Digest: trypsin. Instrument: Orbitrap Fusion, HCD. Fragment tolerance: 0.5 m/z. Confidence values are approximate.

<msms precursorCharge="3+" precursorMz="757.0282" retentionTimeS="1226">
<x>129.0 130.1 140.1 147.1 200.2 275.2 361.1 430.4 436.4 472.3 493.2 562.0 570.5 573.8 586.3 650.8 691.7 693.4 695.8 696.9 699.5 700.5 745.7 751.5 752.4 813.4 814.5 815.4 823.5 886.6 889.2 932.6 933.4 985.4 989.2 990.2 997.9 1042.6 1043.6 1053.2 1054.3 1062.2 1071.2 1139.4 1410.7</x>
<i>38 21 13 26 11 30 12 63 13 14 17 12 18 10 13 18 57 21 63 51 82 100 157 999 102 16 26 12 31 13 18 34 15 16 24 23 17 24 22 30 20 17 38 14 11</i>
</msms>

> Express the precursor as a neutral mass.
From (m/z − 1.00728) × 3 we get 2268.063 Da.

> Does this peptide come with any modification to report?
None to report.

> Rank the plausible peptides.
QGGYSMHQLQGNKEYGSEKK [99%]

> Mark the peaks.
y(1)-H2O at 129.0; y(1) at 147.1; y(2) at 275.2; y(6)-H2O at 693.4; y(13)-H2O^2+ at 745.7; y(14)-H2O^2+ at 814.5; y(16)^2+ at 932.6; b(18)-H2O^2+ at 989.2; y(18)^2+ at 1042.6; b(19)-H2O^2+ at 1053.2; y(19)^2+ at 1071.2